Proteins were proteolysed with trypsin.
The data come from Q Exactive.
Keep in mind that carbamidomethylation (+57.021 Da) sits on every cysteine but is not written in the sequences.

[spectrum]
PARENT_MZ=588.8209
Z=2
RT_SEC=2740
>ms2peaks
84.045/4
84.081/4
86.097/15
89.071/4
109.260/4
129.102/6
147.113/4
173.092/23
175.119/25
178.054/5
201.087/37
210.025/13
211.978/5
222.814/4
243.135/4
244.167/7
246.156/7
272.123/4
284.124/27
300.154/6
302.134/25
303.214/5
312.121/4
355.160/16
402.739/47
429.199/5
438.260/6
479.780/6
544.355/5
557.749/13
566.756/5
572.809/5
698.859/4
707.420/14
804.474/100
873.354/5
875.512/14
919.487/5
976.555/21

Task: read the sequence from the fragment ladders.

With a charge of 2+, the precursor at m/z 588.8209 amounts to 1175.627 Da as a neutral molecule.

y-ion ladder, read starting at the C-terminus, from H2O plus a proton (19.018):
y1 175.119: +156.101 = R
y2 303.214: +128.095 = K
y4 544.355: +241.141 = a gap consistent with L/I + Q
y5 707.420: +163.065 = Y
y6 804.474: +97.054 = P
y7 875.512: +71.038 = A
y8 976.555: +101.043 = T
MH+ exceeds the last y ion by 200.08, corresponding to a gap consistent with A + E

b ladder from the N-terminus, baseline proton = 1.007:
b2 201.087: +200.080 = a gap consistent with A + E
b3 302.134: +101.047 = T

That gives {200.080}TAPY{241.141}KR; these steps do not settle the rest.

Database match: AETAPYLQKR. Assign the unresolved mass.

AE weighs 200.080, for the gap of 200.080.
LQ weighs 241.143, for the gap of 241.141.
Peptide mass: 1175.630 Da (calculated).

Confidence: 99%
Marked peaks:
* 804.474 = y6
* 402.739 = y6²⁺
* 201.087 = b2
* 284.124 = b3-H2O
* 175.119 = y1
* 302.134 = b3
* 173.092 = a2
* 976.555 = y8
* 355.160 = b4-H2O
* 86.097 = imm(L/I)
* 875.512 = y7
* 707.420 = y5
* 438.260 = y7²⁺
* 479.780 = y8-H2O²⁺
* 303.214 = y2
* 544.355 = y4
* 84.045 = imm(E-H2O)
* 84.081 = imm(K-NH3)